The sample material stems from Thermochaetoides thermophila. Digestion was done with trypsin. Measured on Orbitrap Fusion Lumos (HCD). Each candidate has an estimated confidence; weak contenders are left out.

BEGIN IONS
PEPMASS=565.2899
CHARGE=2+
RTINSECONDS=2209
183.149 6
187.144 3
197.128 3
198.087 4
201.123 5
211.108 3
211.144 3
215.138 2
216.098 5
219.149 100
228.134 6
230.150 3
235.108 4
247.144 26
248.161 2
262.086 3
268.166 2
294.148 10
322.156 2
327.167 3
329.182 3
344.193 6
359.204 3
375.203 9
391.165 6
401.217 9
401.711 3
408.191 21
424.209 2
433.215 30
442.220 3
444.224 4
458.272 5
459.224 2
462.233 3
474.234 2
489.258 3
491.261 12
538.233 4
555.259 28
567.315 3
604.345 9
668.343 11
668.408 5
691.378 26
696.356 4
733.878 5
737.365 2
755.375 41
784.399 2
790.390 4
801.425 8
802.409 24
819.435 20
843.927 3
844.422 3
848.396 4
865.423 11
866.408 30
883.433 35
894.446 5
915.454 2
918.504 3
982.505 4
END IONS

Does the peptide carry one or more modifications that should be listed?
Yes, it carries oxidation on M8.

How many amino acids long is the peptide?
It has 9 residues.

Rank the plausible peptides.
FVQSLFNM[+15.9949]K
Certainty: 99%
Next best: none close

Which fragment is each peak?
ion	m/z
internal-QS-H2O	198.087
internal-SL	201.123
internal-QS	216.098
a2	219.149
internal-VQ	228.134
y2-CH4SO	230.150
b2	247.144
internal-NM[+15.9949]	262.086
y2	294.148
internal-QSL	329.182
y3-CH4SO	344.193
b3	375.203
y3-NH3	391.165
y3	408.191
y7-H2O²⁺	433.215
y7²⁺	442.220
b4-H2O	444.224
b4	462.233
y4-CH4SO	491.261
y4-NH3	538.233
y4	555.259
y5-CH4SO	604.345
y5	668.343
y6-CH4SO	691.378
y6-H2O	737.365
y6	755.375
y7-CH4SO	819.435
y7-H2O	865.423
y7-NH3	866.408
y7	883.433
y8-CH4SO	918.504
y8	982.505

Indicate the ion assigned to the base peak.
The annotation at m/z 219.149 is a2, which stands for the first 2 residues (FV), charge 1+, minus CO.